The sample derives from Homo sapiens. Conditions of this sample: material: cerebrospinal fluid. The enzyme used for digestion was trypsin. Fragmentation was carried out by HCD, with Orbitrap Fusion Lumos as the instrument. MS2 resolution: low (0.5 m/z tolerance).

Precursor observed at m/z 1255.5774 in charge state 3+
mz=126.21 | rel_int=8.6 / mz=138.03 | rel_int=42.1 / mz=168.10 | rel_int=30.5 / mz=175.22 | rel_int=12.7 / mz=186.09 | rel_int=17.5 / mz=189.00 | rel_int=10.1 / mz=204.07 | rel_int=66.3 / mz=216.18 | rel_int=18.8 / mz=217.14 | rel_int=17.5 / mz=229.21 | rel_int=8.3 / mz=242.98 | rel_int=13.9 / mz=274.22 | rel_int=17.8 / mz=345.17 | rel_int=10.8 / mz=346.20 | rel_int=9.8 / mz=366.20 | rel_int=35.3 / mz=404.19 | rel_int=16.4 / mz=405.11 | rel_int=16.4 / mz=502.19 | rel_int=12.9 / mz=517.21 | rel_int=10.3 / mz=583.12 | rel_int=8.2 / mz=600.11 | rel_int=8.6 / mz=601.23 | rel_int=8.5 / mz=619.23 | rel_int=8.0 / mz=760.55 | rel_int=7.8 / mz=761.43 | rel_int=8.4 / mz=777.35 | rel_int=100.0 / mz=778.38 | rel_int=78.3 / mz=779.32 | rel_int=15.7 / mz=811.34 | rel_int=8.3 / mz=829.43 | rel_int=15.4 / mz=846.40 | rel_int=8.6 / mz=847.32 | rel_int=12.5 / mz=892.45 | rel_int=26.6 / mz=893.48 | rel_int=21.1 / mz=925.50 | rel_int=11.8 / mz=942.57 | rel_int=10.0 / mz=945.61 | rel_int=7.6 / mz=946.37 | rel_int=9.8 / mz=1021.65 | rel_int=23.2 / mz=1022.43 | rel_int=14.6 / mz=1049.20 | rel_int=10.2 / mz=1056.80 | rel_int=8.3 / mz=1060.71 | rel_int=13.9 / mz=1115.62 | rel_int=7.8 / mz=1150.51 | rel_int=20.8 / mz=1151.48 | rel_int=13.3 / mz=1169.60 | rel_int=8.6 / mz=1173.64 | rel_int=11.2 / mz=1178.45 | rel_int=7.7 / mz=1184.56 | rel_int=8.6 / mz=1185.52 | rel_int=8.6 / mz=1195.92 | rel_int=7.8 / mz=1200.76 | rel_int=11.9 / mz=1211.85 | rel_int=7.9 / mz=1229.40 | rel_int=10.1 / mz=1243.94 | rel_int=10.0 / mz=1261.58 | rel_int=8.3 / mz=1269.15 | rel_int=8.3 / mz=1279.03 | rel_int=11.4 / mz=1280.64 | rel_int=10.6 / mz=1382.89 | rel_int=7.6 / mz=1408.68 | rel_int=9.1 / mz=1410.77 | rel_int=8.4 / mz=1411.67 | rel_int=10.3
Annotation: 175.22 y1 +R; 404.19 y3 +ND; 517.21 y4 +L; 777.35 y6 +PY; 892.45 y7 +D; 1021.65 y8 +E; 1150.51 y9 +Q[Deamidated]; 1408.68 y11 +EE; 1060.71 y17(2+); 1410.77 y24(2+); 216.18 b2 +SQ; 345.17 b3 +E; 366.20 b7(2+); 846.40 b8 +D; 945.61 b9 +V; 1243.94 b23(2+); 1261.58 y10-H2O; 829.43 b8-NH3; 1411.67 b14-H2O; 1151.48 y9 13C
Candidate: SQETGDLDVGGLQETDKIIEVEEEQ[Deamidated]EDPYLNDR
ID confidence: low, 50%
Also possible: SQ[Deamidated]ETGDLDVGGLQETDKIIEVEEEQEDPYLNDR [very low, 20%]; SQETGDLDVGGLQETDKIIEVEEEQEDPYLN[Deamidated]DR [very low, 5%]